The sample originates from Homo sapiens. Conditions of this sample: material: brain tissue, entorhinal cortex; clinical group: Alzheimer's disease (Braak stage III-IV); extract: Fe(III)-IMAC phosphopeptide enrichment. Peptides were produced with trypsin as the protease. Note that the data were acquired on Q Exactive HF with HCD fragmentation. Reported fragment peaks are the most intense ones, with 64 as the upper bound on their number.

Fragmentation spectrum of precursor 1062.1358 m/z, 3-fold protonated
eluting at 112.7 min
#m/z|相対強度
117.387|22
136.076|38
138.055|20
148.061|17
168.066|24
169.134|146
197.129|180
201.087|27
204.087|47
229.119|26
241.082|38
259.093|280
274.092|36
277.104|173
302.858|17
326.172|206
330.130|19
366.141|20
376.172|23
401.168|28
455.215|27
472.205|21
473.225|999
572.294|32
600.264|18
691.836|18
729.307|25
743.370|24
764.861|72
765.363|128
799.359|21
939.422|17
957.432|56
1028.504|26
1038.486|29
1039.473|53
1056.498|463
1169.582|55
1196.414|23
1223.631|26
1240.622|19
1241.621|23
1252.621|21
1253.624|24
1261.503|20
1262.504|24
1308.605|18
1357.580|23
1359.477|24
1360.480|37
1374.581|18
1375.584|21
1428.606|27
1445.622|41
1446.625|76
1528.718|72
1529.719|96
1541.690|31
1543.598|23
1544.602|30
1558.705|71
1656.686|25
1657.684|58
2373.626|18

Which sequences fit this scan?
AEEAAQENAS(ph)DYLAIPSENKENSAVPVEE
Est. probability: 99%

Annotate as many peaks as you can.
y4 at 473.225, y2-H2O at 259.093, internal PVE at 326.172, internal VP at 197.129, y2 at 277.104, internal VP-CO at 169.134, y14²⁺ M+1 at 765.363, y14 M+1 at 1529.719, y14²⁺ at 764.861, y14 at 1528.718, b15-H3PO4 at 1558.705, b14-H3PO4 at 1445.622, immonium Y at 136.076, b12 M+1 at 1360.480, y5 at 572.294, b14 M+1 at 1544.602, b4 at 401.168, y4-H2O at 455.215, b2 at 201.087, internal VE at 229.119, b7 at 729.307, b15 at 1656.686, b12 at 1359.477, b12-H3PO4 M+1 at 1262.504, b11 at 1196.414, b14 at 1543.598, y3 at 376.172, b5 at 472.205, b13-H3PO4 M+1 at 1375.584, b12-H3PO4 at 1261.503, b3 at 330.130, b13-H3PO4 at 1374.581, b6 at 600.264, y1 at 148.061

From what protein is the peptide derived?
Sodium channel regulatory subunit beta-3 (SCN3B, Q9NY72), residues 187 to 215.

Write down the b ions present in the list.
b2, b3, b4, b5, b6, b7, b11, b12, b14 and b15.